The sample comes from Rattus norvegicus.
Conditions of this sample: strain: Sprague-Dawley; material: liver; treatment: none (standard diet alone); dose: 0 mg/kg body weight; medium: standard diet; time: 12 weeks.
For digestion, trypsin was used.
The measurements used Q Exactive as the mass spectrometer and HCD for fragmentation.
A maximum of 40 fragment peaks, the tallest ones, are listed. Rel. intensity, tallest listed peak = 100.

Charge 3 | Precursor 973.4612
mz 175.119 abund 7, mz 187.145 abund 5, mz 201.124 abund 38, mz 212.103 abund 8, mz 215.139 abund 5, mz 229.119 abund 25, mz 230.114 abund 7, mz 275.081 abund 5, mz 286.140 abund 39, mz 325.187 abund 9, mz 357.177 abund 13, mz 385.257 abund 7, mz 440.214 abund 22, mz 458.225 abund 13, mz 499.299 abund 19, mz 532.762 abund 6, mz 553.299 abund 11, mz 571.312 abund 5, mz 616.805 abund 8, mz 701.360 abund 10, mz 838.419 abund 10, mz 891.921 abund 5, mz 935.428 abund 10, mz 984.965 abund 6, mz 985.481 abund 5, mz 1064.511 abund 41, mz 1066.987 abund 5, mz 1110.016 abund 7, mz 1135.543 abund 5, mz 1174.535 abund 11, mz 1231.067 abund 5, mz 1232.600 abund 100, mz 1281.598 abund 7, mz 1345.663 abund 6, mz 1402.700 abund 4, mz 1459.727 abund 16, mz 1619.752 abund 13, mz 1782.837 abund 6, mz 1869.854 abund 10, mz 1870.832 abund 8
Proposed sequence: DLGATIESYVSYC[Carbamidomethyl]GGLPAPEHSDNPLR
Confidence in the match: confident, 99%
Mods: carbamidomethylation on C13
Theoretical neutral mass: 2917.3552 Da
Precursor mass error: +2.2 ppm
Bonds covered: 20 of 26
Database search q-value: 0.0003
Observed mass: 2917.362 Da
Order taken from the database: D1-L2, S8-Y9, G15-L16, P19-E20, S22-D23, P25-L26
Fragment ions:
- y11, 1232.600
- y9, 1064.511
- b3, 286.140
- a2, 201.124
- b2, 229.119
- b5-H2O, 440.214
- y4, 499.299
- y14, 1459.727
- y15, 1619.752
- b5, 458.225
- b4, 357.177
- b6-H2O, 553.299
- y21²⁺, 1174.535
- y17²⁺, 935.428
- y6, 701.360
- y7, 838.419
- y17, 1869.854
- int NPL, 325.187
- y11²⁺, 616.805
- int NP, 212.103
- y3, 385.257
- y23²⁺, 1281.598
- y1, 175.119
- y20²⁺, 1110.016
- int GAT, 230.114
- y9²⁺, 532.762
- y18²⁺, 984.965
- y16, 1782.837
- int TI-CO, 187.145
- int C[Carbamidomethyl]GG, 275.081
- y22²⁺, 1231.067
- y16²⁺, 891.921
- int TI, 215.139
- y10, 1135.543
- b6, 571.312
- y13, 1402.700